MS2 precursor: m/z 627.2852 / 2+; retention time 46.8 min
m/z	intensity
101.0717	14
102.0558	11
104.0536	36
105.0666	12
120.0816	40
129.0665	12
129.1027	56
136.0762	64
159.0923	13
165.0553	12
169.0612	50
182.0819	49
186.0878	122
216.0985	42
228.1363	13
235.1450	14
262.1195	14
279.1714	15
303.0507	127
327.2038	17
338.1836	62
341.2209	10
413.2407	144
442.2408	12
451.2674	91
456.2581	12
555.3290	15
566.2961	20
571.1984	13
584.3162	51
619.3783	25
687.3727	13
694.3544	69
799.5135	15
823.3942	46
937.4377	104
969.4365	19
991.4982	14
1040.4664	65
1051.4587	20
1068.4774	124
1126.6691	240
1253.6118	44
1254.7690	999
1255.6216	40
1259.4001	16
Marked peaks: 1068.4774 y8; 186.0878 b2; 937.4377 y7; 451.2674 y3; 694.3544 y5; 136.0762 imm(Y); 338.1836 y2; 169.0612 b2-NH3; 182.0819 y1; 823.3942 y6; 104.0536 imm(M); 566.2961 y4; 1051.4587 y8-NH3; 101.0717 imm(Q); 102.0558 imm(E)
Best hit: GQMNEQDIRY [0.99]
Modified residues: none | Calculated monoisotopic mass: 1252.5506 Da | Precursor mass error: +4.2 ppm | Matched intensity: 29% | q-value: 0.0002 | Protein: Dual specificity mitogen-activated protein kinase kinase 5 (MAP2K5, Q13163) | Residues: 159-168 | Species: Homo sapiens | Order taken from the database: G1-Q2

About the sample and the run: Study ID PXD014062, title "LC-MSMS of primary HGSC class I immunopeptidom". Species sampled: Homo sapiens. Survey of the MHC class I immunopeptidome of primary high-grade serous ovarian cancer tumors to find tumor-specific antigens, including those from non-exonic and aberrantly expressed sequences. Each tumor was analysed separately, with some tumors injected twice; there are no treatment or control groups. Experimental condition: material: ovarian tumor tissue; clinical group: high-grade serous ovarian carcinoma; extract: MHC class I immunoprecipitated peptides (W6/32). Digestion protocol: none (no protease). Spectra from Q Exactive HF.